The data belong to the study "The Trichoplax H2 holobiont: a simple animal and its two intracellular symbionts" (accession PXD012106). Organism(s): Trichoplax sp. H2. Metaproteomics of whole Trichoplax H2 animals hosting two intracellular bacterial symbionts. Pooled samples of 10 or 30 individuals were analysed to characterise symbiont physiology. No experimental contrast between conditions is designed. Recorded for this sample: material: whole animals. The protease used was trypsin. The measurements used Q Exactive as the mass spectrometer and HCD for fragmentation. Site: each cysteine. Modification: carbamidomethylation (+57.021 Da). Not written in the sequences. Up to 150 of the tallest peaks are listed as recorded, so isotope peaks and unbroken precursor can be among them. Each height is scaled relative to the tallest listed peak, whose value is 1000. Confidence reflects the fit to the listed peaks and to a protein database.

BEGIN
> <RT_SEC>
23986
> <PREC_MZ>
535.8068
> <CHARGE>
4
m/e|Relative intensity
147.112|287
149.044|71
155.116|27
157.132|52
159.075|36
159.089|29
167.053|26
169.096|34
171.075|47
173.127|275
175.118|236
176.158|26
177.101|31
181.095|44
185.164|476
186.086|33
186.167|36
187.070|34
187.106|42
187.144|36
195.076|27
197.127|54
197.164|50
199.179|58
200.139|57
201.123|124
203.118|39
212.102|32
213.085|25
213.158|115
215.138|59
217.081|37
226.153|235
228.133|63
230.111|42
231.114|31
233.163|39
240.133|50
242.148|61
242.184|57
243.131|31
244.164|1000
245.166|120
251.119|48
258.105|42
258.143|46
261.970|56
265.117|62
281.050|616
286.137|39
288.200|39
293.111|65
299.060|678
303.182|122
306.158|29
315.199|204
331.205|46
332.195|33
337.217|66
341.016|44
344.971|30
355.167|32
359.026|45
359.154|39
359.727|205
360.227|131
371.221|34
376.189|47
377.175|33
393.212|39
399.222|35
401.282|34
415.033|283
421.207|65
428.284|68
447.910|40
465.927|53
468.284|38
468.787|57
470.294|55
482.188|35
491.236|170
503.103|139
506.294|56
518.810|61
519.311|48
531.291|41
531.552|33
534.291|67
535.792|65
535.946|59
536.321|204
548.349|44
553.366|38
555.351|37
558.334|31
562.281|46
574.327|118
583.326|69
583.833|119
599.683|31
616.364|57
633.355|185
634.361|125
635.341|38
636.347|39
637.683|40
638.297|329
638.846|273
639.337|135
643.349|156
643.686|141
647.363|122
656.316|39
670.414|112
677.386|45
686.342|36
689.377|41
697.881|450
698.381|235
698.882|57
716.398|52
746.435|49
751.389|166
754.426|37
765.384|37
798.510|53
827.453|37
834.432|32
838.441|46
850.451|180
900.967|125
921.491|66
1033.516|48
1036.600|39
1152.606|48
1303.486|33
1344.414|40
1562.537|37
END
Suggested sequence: VLKEYITQETHKLEIAPK - high
Elemental formula: C98H162N24O29 | Monoisotopic mass: 2139.1940 Da | Mass error: +1.9 ppm | Share of listed intensity explained: 40% | Cleavages seen: 14 of 17 | From protein: MHD domain-containing protein (TRIADDRAFT_50452, B3S1Q0) | Observed mass: 2139.198 Da | Stretches of unproven order: V1-L2, K3-E4, L13-E14
Labelled peaks: 147.112 [y1]; 244.164 [y2]; 315.199 [y3]; 428.284 [y4]; 670.414 [y6]; 798.510 [y7]; 468.284 [y8 2+]; 1036.600 [y9]; 518.810 [y9 2+]; 583.326 [y10 2+]; 647.363 [y11 2+]; 697.881 [y12 2+]; 754.426 [y13 2+]; 643.349 [y16 3+]; 213.158 [b2]; 470.294 [b4]; 633.355 [b5]; 746.435 [b6]; 226.153 [y2-H2O]; 574.327 [y10-H2O 2+]; 638.846 [y11-NH3 2+]; 689.377 [y12-NH3 2+]; 827.453 [y14-NH3 2+]; 185.164 [a2]; 531.291 [precursor-H2O 4+]; 531.552 [precursor-NH3 4+]; 359.154 [int(TQE)]; 421.207 [int(KEY)]; 534.291 [int(LKEY)]; 186.167 [a2 M+1]; 245.166 [y2 M+1]; 519.311 [y9 2+ M+1]; 634.361 [b5 M+1]; 643.686 [y16 3+ M+1]; 698.381 [y12 2+ M+1]; 698.882 [y12 2+ M+2]